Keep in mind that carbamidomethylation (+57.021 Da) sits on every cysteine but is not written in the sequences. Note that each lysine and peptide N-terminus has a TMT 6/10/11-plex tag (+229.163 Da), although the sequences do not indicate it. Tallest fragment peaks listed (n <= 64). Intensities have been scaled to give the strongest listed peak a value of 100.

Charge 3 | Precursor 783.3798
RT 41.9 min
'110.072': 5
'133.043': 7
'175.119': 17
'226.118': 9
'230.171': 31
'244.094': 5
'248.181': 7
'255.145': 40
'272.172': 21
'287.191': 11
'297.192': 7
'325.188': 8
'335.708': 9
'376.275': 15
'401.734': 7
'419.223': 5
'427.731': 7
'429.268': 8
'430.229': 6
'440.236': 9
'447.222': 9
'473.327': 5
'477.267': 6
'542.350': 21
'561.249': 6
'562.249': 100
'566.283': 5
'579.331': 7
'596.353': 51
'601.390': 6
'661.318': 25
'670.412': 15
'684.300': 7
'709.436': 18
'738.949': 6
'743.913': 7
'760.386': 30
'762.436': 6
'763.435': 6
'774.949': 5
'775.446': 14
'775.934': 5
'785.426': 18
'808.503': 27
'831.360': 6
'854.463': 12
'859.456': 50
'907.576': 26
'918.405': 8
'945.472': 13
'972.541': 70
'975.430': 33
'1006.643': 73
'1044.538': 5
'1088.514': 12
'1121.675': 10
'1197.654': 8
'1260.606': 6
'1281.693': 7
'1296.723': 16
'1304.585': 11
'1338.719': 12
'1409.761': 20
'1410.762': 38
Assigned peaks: 110.07 imm(H), 133.04 imm(C(cam)), 175.12 y1, 230.17 intact tag, 429.27 b2, 440.24 y3, 542.35 b3, 670.41 b4, 684.30 y5, 785.43 b5, 918.41 y7, 945.47 b6, 975.43 y8, 1044.54 b7, 1088.51 y9, 1260.61 b9, 1304.59 y11
First choice: QALQDCVSELGSFEDQHR
Chance of being right: 99%
Next best: -
Chemical formula: C95[13C]4H155N28[15N]O35S | Error: +4.7 ppm | Matched intensity: 21% | Cleavages seen: 12 of 17 | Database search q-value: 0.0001 | Source protein: Spectrin repeat containing nuclear envelope protein 1 (Syne1, A0ABK0LEP2) | Location: 2496-2513 | Residues whose order the peaks leave open: Q1-A2, S8-E9, S12-F13, E14-D15, Q16-H17

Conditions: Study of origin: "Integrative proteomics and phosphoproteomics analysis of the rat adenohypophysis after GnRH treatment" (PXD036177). Taxonomy: Rattus norvegicus. The study asks how gonadotropin-releasing hormone (GnRH) stimulation changes protein abundance and protein phosphorylation in the rat adenohypophysis, in relation to FSH synthesis and secretion. Male rats received a GnRH analog (gonadorelin) or served as negative controls, three pooled replicates per group. Samples were TMT-labelled, combined, fractionated by high-pH HPLC and analysed for the proteome and an IMAC-enriched phosphoproteome. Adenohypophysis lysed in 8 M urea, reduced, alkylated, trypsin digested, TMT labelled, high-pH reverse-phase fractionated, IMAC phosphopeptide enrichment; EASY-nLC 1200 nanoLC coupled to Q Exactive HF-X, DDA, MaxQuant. The proteins had been digested by trypsin. The fragments were produced by HCD.